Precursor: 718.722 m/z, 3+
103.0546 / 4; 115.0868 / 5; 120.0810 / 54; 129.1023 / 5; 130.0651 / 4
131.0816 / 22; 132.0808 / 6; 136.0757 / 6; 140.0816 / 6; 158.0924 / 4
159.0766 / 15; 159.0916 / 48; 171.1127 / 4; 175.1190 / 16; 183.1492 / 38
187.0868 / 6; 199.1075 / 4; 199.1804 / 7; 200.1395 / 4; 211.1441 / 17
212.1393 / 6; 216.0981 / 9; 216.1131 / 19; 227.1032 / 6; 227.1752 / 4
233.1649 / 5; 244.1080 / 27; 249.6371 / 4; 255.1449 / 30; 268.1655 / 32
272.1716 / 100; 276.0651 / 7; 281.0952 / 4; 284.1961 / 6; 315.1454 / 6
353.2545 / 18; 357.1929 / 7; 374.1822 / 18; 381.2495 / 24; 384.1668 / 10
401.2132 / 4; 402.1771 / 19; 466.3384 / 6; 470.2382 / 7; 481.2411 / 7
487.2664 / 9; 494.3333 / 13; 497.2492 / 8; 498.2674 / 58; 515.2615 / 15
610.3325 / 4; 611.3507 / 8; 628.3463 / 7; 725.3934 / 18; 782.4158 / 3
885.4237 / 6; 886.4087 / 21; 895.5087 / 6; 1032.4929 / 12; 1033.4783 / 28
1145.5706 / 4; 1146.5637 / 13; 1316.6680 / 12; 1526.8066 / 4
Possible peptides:
1. SAGWIIPIGLLFC[+57.0215]N[+0.9840]LPEPR - 75%
Measured neutral mass: 2153.144 Da
Fragment assignments: 272.1716 y2, 498.2674 y4, 120.0810 immonium F, 159.0916 immonium W, 183.1492 internal IP-CO, 268.1655 internal PIG, 255.1449 y2-NH3, 1033.4783 y8, 244.1080 internal GW, 381.2495 internal IPIG, 131.0816 a2, 886.4087 y7, 402.1771 b4, 216.1131 internal GW-CO, 725.3934 b7, 374.1822 a4, 211.1441 internal IP, 175.1190 y1, 159.0766 b2, 515.2615 b5, 1146.5637 y9, 494.3333 internal PIGLL, 1316.6680 y11, 384.1668 b4-H2O, 216.0981 b3, 487.2664 a5, 611.3507 y5, 497.2492 b5-H2O, 199.1804 internal II-CO, 628.3463 b6, 481.2411 y4-NH3, 276.0651 internal C[+57.0215]N[+0.9840], 357.1929 internal GWI, 227.1032 internal PE, 284.1961 internal IGL, 895.5087 b9, 315.1454 internal AGW, 249.6371 y4++, 610.3325 b6-H2O, 227.1752 internal II, 401.2132 y3, 158.0924 y1-NH3, 1526.8066 y13, 199.1075 internal PE-CO, 171.1127 internal IG

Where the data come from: Sample organism: Rattus norvegicus. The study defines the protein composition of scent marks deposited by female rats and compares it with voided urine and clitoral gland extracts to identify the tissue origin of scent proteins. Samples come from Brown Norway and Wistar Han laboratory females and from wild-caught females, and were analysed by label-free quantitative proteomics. The digestion used trypsin.